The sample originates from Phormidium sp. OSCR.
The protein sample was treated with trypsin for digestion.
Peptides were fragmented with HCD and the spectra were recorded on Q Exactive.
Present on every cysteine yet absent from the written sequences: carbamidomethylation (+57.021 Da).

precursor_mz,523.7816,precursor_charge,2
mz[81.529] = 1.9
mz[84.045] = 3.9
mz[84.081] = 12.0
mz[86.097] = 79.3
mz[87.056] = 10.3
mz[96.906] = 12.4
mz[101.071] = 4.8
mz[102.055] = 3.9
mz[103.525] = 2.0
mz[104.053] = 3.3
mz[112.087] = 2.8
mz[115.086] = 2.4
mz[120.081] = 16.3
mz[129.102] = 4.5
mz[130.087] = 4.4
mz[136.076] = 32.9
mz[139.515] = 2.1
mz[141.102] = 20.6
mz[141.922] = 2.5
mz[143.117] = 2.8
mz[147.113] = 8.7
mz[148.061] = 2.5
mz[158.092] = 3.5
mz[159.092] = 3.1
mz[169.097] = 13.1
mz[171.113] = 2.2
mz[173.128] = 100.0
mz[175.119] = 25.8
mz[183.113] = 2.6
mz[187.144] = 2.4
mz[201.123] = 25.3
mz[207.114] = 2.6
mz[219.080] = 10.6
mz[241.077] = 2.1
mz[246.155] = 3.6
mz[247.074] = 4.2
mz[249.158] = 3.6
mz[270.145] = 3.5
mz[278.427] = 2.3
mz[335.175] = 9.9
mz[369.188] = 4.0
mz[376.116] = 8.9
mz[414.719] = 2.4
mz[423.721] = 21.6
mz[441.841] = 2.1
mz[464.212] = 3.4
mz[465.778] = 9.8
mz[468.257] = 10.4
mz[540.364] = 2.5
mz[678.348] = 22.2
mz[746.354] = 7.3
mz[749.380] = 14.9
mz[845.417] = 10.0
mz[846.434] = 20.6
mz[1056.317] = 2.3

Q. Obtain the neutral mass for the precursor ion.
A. 1045.549 Da. Working: subtract the proton mass 1.00728 from the m/z, then multiply by 2.

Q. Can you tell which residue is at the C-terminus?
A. K (lysine).

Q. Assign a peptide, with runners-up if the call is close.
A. SIPATLEGMK [very strong, 99%]

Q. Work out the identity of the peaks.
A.
- Imm-E-H2O, 84.045
- Imm-K-NH3, 84.081
- Imm-L/I, 86.097
- Imm-E, 102.055
- Imm-M, 104.053
- y1-H2O, 129.102
- y1-NH3, 130.087
- PA-CO internal, 141.102
- y1, 147.113
- PA internal, 169.097
- a2, 173.128
- b2-H2O, 183.113
- b2, 201.123
- PAT internal, 270.145
- y3, 335.175
- y8-H2O^2+, 414.719
- y8^2+, 423.721
- y4, 464.212
- y6, 678.348
- y7, 749.380
- y8, 846.434

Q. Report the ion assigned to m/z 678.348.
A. The ion observed at m/z 678.348 is y6. It represents the last 6 residues (TLEGMK), charge 1+.

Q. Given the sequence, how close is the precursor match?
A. Calc. m/z 523.7812, error +0.8 ppm.